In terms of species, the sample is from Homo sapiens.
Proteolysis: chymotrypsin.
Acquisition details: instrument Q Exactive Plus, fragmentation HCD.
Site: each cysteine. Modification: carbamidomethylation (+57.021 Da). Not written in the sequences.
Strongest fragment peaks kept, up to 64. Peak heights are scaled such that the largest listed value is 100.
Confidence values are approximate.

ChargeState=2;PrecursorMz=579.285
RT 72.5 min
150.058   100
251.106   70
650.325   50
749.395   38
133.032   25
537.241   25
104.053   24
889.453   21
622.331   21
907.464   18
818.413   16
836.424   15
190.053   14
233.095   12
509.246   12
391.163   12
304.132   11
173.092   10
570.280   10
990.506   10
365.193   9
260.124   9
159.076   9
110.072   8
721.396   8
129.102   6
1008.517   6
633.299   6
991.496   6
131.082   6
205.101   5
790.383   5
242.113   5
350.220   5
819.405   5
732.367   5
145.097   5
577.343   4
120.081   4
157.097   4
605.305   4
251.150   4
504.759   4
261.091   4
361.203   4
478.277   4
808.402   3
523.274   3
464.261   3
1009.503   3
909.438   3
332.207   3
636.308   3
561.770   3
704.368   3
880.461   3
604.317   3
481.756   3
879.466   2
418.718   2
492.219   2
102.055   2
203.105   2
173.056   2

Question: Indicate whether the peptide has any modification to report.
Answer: Modifications to report: none.

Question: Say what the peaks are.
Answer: imm(M) = 104.053, imm(H) = 110.072, internal SA-CO = 131.082, internal AT-CO = 145.097, y1 = 150.058, internal SA = 159.076, b2 = 173.056, internal AT = 173.092, y2-H2O = 233.095, internal SAT-H2O = 242.113, y2 = 251.106, internal HL = 251.150, internal SAT = 260.124, y3-H2O = 304.132, internal HLV = 350.220, internal LNH = 365.193, y4-H2O = 391.163, b8²⁺ = 418.718, internal NHLV = 464.261, internal LNHL = 478.277, b10²⁺ = 504.759, a5 = 509.246, b5 = 537.241, parent-H2O²⁺ = 570.280, a6 = 622.331, b6-NH3 = 633.299, b6 = 650.325, a7 = 721.396, b7-NH3 = 732.367, b7 = 749.395, b8-H2O = 818.413, b8-NH3 = 819.405, b8 = 836.424, a9 = 879.466, a9 isotope = 880.461, b9-H2O = 889.453, b9 = 907.464, b10-H2O = 990.506, b10 = 1008.517

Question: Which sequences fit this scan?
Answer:
  GDLNHLVSATM	99%

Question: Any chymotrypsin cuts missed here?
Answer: The number of missed sites is 2: after L3 and L6.

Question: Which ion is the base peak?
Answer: Ion y1 is the peak at m/z 150.058: the last residue (M), charge 1+.

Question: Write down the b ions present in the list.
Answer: b2, b5, b6, b7, b8, b9 and b10.